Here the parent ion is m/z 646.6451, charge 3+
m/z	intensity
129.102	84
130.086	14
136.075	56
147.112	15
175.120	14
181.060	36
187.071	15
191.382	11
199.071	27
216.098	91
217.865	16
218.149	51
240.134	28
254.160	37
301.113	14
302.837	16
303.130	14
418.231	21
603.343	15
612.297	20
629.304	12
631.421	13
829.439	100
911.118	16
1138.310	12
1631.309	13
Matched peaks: y1-H2O = 129.102 | y1-NH3 = 130.086 | imm Y = 136.075 | y1 = 147.112 | internal GE = 187.071 | b2-NH3 = 199.071 | b2 = 216.098 | y2 = 218.149 | internal GGGE = 301.113 | b3 = 303.130 | y4 = 418.231 | y6 = 603.343 | internal PEGKAE = 612.297 | y8 = 829.439
Rank 1: SQSSYGGGEQKPEGKAEAK
Conf.: good
Formula: C80H128N24O32
Theoretical neutral mass: 1936.9126 Da
Error: +0.4 ppm
Explained intensity: 71%
Bonds covered: 7 of 18
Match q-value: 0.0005
Measured neutral mass: 1936.913 Da
Residues the ladder does not order: S1-Q2, S4-K11, P12-E13, G14-K15, A16-E17

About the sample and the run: The sample: material: conidial surface peptides (trypsin shaving); medium: potato dextrose agar. The protease here was trypsin. The spectra were recorded on Q Exactive HF.